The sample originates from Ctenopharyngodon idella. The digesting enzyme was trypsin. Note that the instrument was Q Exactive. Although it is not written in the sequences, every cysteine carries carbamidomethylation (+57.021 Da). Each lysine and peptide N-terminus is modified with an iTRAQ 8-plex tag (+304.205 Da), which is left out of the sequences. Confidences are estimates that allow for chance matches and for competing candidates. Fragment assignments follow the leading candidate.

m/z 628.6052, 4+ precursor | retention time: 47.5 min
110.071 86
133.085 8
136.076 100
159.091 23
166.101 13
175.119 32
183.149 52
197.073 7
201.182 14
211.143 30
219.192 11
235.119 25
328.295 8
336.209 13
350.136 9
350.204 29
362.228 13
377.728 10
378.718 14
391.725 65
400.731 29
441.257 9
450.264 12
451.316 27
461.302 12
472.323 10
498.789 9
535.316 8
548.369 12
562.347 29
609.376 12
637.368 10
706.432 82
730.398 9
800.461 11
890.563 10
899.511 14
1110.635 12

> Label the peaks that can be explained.
175.119 (y1); 472.323 (y4); 609.376 (y5); 706.432 (y6); 890.563 (y8); 1110.635 (y10); 362.228 (b1); 461.302 (b2); 562.347 (b3); 350.204 (b4^2); 800.461 (b5); 400.731 (b5^2); 899.511 (b6); 450.264 (b6^2); 498.789 (b7^2); 391.725 (b5-H2O^2); 441.257 (b6-H2O^2); 183.149 (int(PI-CO)); 211.143 (int(PI)); 235.119 (int(PH)); 110.071 (imm. H); 136.076 (imm. Y)

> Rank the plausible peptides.
GVTHTVPIYEGYALPHAILR
Confidence: 0.99